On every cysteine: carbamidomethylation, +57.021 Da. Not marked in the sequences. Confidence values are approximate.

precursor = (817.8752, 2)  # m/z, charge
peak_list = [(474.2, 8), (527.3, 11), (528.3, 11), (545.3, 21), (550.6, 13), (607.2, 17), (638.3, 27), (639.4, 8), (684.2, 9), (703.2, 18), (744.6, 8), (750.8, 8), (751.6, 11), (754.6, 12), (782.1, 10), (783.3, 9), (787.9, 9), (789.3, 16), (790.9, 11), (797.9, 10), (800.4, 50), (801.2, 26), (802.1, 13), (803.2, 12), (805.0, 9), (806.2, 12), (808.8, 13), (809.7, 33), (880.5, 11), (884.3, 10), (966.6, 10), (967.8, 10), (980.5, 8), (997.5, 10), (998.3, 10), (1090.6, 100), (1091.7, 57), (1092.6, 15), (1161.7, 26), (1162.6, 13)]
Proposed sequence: TENEAPIEISSDDSK [probable, 90%]
Formula: C66H107N17O31
Mass error: +2.4 ppm
Backbone bonds with an ion: 5 of 14
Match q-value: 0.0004
From protein: ATPase family AAA domain-containing protein 5 (ATAD5, Q96QE3)
Measured neutral mass: 1633.736 Da
Residues whose order the peaks leave open: T1-E2, N3-E4, P6-I7, E8-I9, S10-K15
What each peak is: 1090.6 is y10; 1091.7 is y10 isotope; 638.3 is y6; 1161.7 is y11; 545.3 is b5; 703.2 is y13^2+; 1162.6 is y11 isotope; 527.3 is b5-H2O; 880.5 is y8; 997.5 is b9; 639.4 is y6 isotope; 474.2 is b4; 980.5 is b9-NH3

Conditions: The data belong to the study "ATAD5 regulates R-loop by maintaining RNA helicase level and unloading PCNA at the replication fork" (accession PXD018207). Origin (species): Homo sapiens. Sample details: strain: HEK293T; material: nuclear extract; treatment: bait Strep-tagII-ATAD5; extract: Strep-Tactin pull-down. Proteins were digested with trypsin. Fragmentation by CID; spectra measured on Orbitrap Fusion Lumos. Fragments were measured at unit resolution, so match them within 0.5 m/z.